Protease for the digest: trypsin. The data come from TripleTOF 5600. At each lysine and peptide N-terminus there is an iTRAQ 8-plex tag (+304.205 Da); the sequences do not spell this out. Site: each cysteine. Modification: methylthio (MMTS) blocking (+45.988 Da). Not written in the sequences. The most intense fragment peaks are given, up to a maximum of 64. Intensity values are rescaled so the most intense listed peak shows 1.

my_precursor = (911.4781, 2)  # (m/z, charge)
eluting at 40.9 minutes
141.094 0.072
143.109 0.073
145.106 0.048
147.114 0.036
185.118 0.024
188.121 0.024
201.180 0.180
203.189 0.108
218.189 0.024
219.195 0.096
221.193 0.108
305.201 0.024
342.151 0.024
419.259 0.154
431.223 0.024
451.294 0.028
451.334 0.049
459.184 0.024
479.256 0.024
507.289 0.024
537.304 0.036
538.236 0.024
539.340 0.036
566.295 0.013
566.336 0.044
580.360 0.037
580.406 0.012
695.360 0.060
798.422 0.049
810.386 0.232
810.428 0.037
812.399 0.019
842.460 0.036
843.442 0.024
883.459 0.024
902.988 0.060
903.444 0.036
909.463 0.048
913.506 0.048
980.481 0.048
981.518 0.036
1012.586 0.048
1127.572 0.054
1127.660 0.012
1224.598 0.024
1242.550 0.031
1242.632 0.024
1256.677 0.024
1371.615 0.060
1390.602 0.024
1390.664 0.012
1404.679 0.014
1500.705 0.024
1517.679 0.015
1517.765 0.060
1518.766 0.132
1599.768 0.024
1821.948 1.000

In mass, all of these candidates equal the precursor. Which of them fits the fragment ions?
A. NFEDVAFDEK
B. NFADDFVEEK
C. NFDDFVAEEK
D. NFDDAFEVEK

(A)
b and y ions matched to peaks: 10 for A, 3 for B, 3 for C and 3 for D.

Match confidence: 99%
Ion assignments:
ion	m/z
y2	580.360
y4	842.460
y5	913.506
b1	419.259
b3	695.360
b4	810.386
b5	909.463
b6	980.481
b7	1127.572
b9	1371.615
b8-18	1224.598
p	1821.948